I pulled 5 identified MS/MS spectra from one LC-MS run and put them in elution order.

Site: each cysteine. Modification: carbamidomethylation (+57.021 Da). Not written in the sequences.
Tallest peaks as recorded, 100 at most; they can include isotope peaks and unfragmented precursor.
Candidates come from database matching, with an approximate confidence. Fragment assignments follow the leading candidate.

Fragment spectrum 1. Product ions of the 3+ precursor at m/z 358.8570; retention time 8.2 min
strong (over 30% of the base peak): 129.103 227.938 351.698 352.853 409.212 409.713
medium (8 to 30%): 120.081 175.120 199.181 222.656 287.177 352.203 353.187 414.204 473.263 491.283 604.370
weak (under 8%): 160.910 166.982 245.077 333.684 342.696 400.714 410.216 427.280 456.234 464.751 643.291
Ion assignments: y1 +R (175.120) | y3^2 +LR (222.656) | y4^2 +E (287.177) | y5^2 +E (351.698) | y6^2 +D (409.212) | y7^2 +K (473.263) | y3-NH3 (427.280) | y5-H2O^2 (342.696) | y7-NH3^2 (464.751) | precursor-H2O^3 (352.853) | int(DE) (245.077) | y5^2 13C (352.203) | precursor-H2O^3 13C (353.187) | y6^2 13C (409.713) | y6^2 13C2 (410.216)
Hits:
* EKDEELRR | very strong, 99%

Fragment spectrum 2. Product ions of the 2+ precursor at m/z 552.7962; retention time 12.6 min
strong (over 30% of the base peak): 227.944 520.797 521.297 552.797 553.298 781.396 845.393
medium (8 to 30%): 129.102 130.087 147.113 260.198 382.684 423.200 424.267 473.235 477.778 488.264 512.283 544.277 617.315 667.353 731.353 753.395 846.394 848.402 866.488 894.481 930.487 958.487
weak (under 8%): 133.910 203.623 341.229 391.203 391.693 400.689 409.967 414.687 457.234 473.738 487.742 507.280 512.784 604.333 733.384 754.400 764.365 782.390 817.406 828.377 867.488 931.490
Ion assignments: y1 +K (147.113) | y2 +I (260.198) | y6 (764.365) | y6^2 (382.684) | b3 +RLA (341.229) | b4 +M[Oxidation] (488.264) | b5 +E (617.315) | b6 +N (731.353) | b7 +N (845.393) | b7^2 (423.200) | b8 +I (958.487) | y1-H2O (129.102) | y1-NH3 (130.087) | y8-H2O (930.487) | b4-CH4SO (424.267) | b6-CH4SO (667.353) | b7-CH4SO (781.396) | b7-NH3 (828.377) | b7-NH3^2 (414.687) | b8-CH4SO (894.481) | a7 (817.406) | precursor-CH4SO^2 (520.797) | precursor-NH3^2 (544.277) | precursor^2 (552.797) | precursor-CH4SO^2 13C (521.297) | precursor^2 13C (553.298) | b7 13C (846.394) | y8-H2O 13C (931.490)
Hits:
* RLAM[Oxidation]ENNIK | very strong, 99%

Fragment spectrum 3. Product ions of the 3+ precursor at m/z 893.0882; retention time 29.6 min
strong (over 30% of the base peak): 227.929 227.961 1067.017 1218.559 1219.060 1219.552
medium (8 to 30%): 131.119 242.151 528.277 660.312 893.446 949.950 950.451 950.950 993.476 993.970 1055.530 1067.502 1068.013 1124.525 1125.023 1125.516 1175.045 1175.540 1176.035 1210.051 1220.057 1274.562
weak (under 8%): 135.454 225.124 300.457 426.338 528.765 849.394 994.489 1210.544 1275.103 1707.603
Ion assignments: y6 (660.312) | y10 (1055.530) | y10^2 (528.277) | y18^2 (949.950) | y19^2 +S (993.476) | y20^2 +F (1067.017) | y21^2 +D (1124.525) | y22^2 +T (1175.045) | y23^2 +S (1218.559) | b2 +LQ (242.151) | y16-NH3^2 (849.394) | y23-NH3^2 (1210.051) | b2-NH3 (225.124) | y18^2 13C (950.451) | y18^2 13C2 (950.950) | y19^2 13C (993.970) | y21^2 13C (1125.023) | y21^2 13C2 (1125.516) | y22^2 13C (1175.540) | y22^2 13C2 (1176.035) | y23-NH3^2 13C (1210.544) | y23^2 13C (1219.060) | y23^2 13C2 (1219.552) | y23^2 13C3 (1220.057)
Hits:
* LQSTDFSPSERETGSPGLQNGEGQR | strong, 90%

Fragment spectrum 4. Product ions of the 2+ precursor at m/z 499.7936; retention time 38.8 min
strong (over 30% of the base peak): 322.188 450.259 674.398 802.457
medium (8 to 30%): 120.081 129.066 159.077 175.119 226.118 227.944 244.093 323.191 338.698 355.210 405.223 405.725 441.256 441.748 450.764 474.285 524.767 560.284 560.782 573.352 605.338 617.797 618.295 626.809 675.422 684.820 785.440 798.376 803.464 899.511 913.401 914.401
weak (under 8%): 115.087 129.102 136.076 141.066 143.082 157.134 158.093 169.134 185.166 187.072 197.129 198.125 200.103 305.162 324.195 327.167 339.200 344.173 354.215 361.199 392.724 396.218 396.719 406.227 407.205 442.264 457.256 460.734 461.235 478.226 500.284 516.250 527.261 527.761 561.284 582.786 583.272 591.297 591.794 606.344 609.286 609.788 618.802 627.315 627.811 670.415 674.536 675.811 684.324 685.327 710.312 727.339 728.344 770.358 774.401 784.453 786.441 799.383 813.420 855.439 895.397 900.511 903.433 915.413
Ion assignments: y1 +R (175.119) | y2 +W (361.199) | y3 +L (474.285) | y4 +V (573.352) | y5 +T (674.398) | y6 +Q (802.457) | y7 +P (899.511) | y7^2 (450.259) | b2 +VP (197.129) | y1-NH3 (158.093) | y2-NH3 (344.173) | y3-NH3 (457.256) | y6-H2O (784.453) | y6-H2O^2 (392.724) | y7-H2O^2 (441.256) | y7-NH3^2 (441.748) | a2 (169.134) | int(PQT) (327.167) | int(QTVL) (442.264) | int(TVLW) (500.284) | y7^2 13C (450.764) | y6 13C (803.464) | y7 13C (900.511)
Hits:
* VPQTVLWR | very strong, 99%

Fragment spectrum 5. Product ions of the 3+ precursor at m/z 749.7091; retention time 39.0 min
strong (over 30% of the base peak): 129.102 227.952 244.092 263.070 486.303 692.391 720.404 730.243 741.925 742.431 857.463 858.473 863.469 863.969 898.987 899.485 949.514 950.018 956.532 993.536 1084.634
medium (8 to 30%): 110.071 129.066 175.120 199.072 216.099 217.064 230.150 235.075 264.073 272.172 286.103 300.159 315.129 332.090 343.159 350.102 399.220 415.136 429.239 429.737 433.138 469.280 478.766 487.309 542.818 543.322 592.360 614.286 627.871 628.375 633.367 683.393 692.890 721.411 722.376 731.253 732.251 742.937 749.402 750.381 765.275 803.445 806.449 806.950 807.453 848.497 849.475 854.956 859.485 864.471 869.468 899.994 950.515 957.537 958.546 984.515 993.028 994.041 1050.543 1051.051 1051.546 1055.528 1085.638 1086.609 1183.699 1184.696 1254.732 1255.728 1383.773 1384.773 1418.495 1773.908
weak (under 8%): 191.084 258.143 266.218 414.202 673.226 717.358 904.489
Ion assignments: y1 +R (175.120) | y4 +PTL (486.303) | y5 +F (633.367) | y6 +S (720.404) | y7 +H (857.463) | y7^2 (429.239) | y8 +V (956.532) | y8^2 (478.766) | y9 +K (1084.634) | y9^2 (542.818) | y10 +V (1183.699) | y11 +A (1254.732) | y11^2 (627.871) | y12 +E (1383.773) | y12^2 (692.391) | y13^2 +V (741.925) | y14^2 +E (806.449) | y15^2 +N (863.469) | y16^2 +A (898.987) | y17^2 +T (949.514) | y18^2 +S (993.028) | y19^2 +D (1050.543) | b2 +M[Oxidation]D (263.070) | b3 +S (350.102) | b7 (765.275) | y4-NH3 (469.280) | y12-H2O^2 (683.393) | y15-NH3^2 (854.956) | y18-NH3^2 (984.515) | b2-CH4SO (199.072) | b3-CH4SO (286.103) | b3-H2O (332.090) | b4-H2O (433.138) | a2 (235.075) | int(NE-CO) (216.099) | int(NE) (244.092) | int(ANE) (315.129) | int(NEV) (343.159) | int(ANEV) (414.202) | immonium H (110.071) | b2 13C (264.073) | y4 13C (487.309) | y9^2 13C (543.322) | y11^2 13C (628.375) | y12^2 13C (692.890) | y6 13C (721.411) | y13^2 13C (742.431) | y13^2 13C2 (742.937) | y14^2 13C (806.950) | y14^2 13C2 (807.453) | y7 13C (858.473) | y15^2 13C (863.969) | y15^2 13C2 (864.471) | y16^2 13C (899.485) | y16^2 13C2 (899.994) | y17^2 13C (950.018) | y17^2 13C2 (950.515) | y8 13C (957.537) | y8 13C2 (958.546) | y18^2 13C (993.536) | y18^2 13C2 (994.041) | y19^2 13C (1051.051) | y19^2 13C2 (1051.546) | y9 13C (1085.638) | y10 13C (1184.696) | y11 13C (1255.728) | y12 13C (1384.773)
Hits:
* M[Oxidation]DSTANEVEAVKVHSFPTLR | very strong, 99%

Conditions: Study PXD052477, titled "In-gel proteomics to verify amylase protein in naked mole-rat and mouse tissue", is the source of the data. The study covers Mus musculus and Heterocephalus glaber. The sample: extract: in-gel tryptic digest. The proteins had been digested by trypsin. The instrument in this experiment was Orbitrap Exploris 480; ions were fragmented by HCD.